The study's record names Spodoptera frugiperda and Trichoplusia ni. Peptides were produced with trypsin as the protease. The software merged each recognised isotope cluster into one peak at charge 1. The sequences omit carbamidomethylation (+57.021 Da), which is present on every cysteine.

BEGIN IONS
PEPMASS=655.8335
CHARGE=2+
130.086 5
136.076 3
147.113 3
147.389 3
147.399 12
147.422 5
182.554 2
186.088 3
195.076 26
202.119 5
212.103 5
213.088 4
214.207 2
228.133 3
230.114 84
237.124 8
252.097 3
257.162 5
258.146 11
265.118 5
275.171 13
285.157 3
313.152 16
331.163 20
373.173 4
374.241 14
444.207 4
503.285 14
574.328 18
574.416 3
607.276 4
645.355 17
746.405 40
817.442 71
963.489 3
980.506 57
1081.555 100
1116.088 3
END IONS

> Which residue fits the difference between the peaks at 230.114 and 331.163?
For a gap of 101.049, the match is threonine (T), with residue mass 101.048.

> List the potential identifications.
TQTYATAAEVQK
ID confidence: near certain, 99%

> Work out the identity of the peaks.
130.086 (y(1)-NH3), 136.076 (imm(Y)), 147.113 (y(1)), 202.119 (a(2)), 212.103 (b(2)-H2O), 213.088 (b(2)-NH3), 228.133 (internal-VQ), 230.114 (b(2)), 237.124 (internal-TY-CO), 257.162 (y(2)-H2O), 258.146 (y(2)-NH3), 265.118 (internal-TY), 275.171 (y(2)), 313.152 (b(3)-H2O), 331.163 (b(3)), 373.173 (internal-TAAE), 374.241 (y(3)), 503.285 (y(4)), 574.328 (y(5)), 645.355 (y(6)), 746.405 (y(7)), 817.442 (y(8)), 963.489 (y(9)-NH3), 980.506 (y(9)), 1081.555 (y(10))

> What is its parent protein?
DNA-directed RNA polymerase III subunit RPC6 (LOC113504760, A0A7E5WQG1, Trichoplusia ni), residues 198 to 209.

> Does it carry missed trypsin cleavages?
Zero missed sites.